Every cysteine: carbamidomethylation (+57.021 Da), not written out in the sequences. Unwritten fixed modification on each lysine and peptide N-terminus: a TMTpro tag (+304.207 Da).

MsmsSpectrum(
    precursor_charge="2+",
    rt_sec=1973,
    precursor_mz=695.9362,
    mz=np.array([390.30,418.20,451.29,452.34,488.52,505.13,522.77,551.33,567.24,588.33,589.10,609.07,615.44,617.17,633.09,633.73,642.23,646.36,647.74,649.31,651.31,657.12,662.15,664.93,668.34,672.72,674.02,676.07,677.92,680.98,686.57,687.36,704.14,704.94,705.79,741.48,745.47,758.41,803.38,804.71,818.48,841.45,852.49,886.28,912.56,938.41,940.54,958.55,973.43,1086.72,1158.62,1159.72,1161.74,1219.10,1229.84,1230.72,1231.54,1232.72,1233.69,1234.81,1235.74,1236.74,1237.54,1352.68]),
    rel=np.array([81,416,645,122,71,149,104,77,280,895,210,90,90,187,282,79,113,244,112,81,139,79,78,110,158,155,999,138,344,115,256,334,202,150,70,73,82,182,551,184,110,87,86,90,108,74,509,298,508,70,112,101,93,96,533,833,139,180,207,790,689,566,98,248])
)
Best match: LSQAVHK (confidence 99%)
Monoisotopic mass: 1389.8589 Da | Mass error: -0.8 ppm | Observed mass: 1389.858 Da
Fragment ions:
y1 451.29
y2 588.33
y4 758.41
y5 886.28
y6 973.43
b1 418.20
b2 505.13
b3 633.09
b5 803.38
b6 940.54
y4-NH3 741.48
b3-H2O 615.44
a1 390.30
y1 isotope 452.34

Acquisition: Sample origin: Mus musculus. Experimental condition: material: liver; mixed channels: liver from 8 mouse strains (129S1/SvImJ, A/J, C57BL/6J, CAST/EiJ, NOD/ShiLtJ, NZO/HlLtJ, PWK/PhJ, WSB/EiJ). The enzyme used for digestion was trypsin. Spectra were acquired by CID fragmentation; the instrument was Orbitrap Eclipse. Fragment m/z values are accurate only to about 0.5.